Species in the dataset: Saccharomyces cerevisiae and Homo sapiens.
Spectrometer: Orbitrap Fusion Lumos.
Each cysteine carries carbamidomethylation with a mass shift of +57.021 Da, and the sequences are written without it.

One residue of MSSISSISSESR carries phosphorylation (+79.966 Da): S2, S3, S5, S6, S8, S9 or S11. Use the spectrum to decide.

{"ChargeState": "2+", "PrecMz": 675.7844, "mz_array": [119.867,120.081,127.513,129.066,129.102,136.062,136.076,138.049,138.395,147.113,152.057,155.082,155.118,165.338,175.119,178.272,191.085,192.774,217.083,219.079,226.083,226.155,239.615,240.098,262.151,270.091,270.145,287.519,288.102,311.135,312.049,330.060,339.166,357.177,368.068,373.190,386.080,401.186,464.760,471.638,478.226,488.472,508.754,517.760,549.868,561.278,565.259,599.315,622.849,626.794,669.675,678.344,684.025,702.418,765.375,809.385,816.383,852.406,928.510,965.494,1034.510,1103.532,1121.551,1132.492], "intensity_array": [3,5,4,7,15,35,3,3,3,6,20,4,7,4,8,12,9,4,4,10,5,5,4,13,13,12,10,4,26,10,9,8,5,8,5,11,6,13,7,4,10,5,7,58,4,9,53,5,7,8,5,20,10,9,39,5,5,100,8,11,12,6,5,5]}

S3 is the modified position, so the peptide reads MSS[Phospho]ISSISSESR. Compatible with b2 at 219.079 and y10 at 1132.492: S3. Not compatible: S2. S3 accounts for b3 at 386.080, y8 at 852.406 and y9 at 965.494, which S5 cannot do. A modification at S3 accounts for y7 at 765.375, y8 at 852.406 and y9 at 965.494, whereas one at S6 does not.

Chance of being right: 0.99
Marked peaks: y1 = 175.119; y2 = 262.151; y4 = 478.226; y5 = 565.259; y6 = 678.344; y7 = 765.375; y8 = 852.406; y9 = 965.494; y10 = 1132.492; b2 = 219.079; b3 = 386.080; y10-H3PO4 = 1034.510; y10-H3PO4(2+) = 517.760; y11-H3PO4 = 1121.551; y11-H3PO4(2+) = 561.278; b3-H3PO4 = 288.102; b3-H2O = 368.068; b4-H3PO4 = 401.186; a2 = 191.085; p-H3PO4(2+) = 626.794; internal-SE = 217.083